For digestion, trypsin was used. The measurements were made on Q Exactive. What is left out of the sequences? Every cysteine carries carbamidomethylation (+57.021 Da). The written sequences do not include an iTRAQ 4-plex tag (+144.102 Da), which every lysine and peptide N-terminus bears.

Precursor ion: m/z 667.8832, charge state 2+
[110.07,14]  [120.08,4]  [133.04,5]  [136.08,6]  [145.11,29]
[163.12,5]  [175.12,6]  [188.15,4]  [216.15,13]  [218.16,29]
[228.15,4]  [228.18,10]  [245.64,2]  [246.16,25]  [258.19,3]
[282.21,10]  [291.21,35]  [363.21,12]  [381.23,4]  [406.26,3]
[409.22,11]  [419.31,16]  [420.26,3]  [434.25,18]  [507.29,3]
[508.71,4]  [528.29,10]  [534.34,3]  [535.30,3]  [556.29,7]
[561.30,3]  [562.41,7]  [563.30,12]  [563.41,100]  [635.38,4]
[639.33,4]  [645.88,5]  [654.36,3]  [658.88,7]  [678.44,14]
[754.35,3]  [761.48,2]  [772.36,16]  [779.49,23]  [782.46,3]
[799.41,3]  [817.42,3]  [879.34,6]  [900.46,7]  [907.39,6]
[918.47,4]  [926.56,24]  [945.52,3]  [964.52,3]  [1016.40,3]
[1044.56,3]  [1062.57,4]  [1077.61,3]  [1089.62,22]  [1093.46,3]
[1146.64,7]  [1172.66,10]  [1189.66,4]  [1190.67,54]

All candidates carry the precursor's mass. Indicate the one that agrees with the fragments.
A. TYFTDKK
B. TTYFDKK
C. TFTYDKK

A, peptide TYFTDKK. Number of matched b and y ions: 11 for A, 7 for B and 7 for C.

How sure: 0.90
Annotated peaks: imm. F 120.08; imm. Y 136.08; tag ion 145.11; a1 218.16; b1 246.16; y1 291.21; a2 381.23; b2 409.22; a3 528.29; b3 556.29; y2 563.41; b4-H2O 639.33; prec-H2O++ 658.88; y3 678.44; b5-H2O 754.35; y4-H2O 761.48; b5 772.36; y4 779.49; y5 926.56; b6 1044.56; y6 1089.62